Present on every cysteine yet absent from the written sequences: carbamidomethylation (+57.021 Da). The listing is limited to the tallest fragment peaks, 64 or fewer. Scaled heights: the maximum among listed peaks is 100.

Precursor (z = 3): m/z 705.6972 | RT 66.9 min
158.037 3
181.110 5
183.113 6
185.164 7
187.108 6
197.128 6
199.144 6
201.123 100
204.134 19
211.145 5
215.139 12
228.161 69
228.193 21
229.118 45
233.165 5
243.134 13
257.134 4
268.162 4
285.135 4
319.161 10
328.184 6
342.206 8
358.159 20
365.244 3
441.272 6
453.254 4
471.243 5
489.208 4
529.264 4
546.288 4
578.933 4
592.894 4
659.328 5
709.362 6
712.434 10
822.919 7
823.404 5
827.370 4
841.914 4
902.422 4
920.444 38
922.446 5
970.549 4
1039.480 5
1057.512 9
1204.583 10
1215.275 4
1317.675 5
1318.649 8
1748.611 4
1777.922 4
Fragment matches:
187.108 → y2-NH3
199.144 → internal-VV
201.123 → a2
204.134 → y2
215.139 → internal-LE-CO
229.118 → b2
243.134 → internal-LE
285.135 → internal-FH
319.161 → y3
358.159 → b3
441.272 → internal-IEVV
471.243 → b4
489.208 → internal-PNYN
529.264 → y9++
546.288 → y5
659.328 → y11++
709.362 → y6
822.919 → y14++
823.404 → y7
920.444 → y8
1057.512 → y9
1204.583 → y10
1317.675 → y11
Plausible peptides: {"DLEIEVVLFHPNYNIN[+0.9840]GK": "firm"}
Backbone bonds with an ion: 12 of 17
Taxon: Homo sapiens
Residues whose order the peaks leave open: D1-L2, E5-V7, N14-I15, G17-K18

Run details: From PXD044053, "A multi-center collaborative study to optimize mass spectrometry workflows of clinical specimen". Taxonomy: Homo sapiens. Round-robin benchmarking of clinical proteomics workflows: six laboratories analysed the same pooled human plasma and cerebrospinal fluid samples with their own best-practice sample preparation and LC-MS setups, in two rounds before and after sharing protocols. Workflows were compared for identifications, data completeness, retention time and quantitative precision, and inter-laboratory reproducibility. The proteins were cleaved with trypsin. Which fragmentation method? HCD.